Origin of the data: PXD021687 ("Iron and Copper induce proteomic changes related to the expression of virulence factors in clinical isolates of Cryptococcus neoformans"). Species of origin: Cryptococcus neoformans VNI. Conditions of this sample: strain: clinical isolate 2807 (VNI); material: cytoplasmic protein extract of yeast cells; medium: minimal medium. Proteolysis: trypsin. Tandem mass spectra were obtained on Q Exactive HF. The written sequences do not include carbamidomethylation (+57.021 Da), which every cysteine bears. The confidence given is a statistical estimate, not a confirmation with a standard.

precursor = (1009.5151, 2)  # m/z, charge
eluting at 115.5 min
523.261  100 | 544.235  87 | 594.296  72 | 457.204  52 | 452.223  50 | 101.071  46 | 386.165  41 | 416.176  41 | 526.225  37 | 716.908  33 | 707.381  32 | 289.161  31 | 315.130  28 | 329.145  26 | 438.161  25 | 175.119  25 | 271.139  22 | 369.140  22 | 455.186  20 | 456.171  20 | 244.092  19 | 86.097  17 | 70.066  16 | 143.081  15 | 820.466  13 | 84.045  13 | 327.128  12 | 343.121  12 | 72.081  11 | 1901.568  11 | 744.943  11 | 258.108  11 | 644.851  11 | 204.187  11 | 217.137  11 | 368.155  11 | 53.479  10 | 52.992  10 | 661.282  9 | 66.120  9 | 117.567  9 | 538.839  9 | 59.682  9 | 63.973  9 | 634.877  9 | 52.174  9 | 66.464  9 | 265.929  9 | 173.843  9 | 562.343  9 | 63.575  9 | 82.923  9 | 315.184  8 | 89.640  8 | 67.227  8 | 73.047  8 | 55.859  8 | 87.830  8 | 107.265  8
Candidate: AAQDASPELSEVLLAAYNR
Estimated probability: 99%
Next best: none close
Modified residues: none; Molecular formula: C87H140N24O31; Error: +2.0 ppm; Explained intensity: 62%; Bond coverage: 12 of 18; Source protein: Fatty acid synthase subunit beta, fungi type (CNAG_02099, J9VVH4); Position in protein: 88-106; Organism: Cryptococcus neoformans; Precursor neutral mass: 2017.016 Da; Residues whose order the peaks leave open: P7-V12
Annotation: 175.119 [y1+], 289.161 [y2+], 452.223 [y3+], 523.261 [y4+], 594.296 [y5+], 707.381 [y6+], 820.466 [y7+], 143.081 [b2+], 271.139 [b3+], 386.165 [b4+], 457.204 [b5+], 544.235 [b6+], 368.155 [b4-H2O+], 369.140 [b4-NH3+], 526.225 [b6-H2O+], 244.092 [QD internal], 315.130 [AQD internal], 70.066 [immonium P], 72.081 [immonium V], 84.045 [immonium E-H2O], 86.097 [immonium L/I], 101.071 [immonium Q]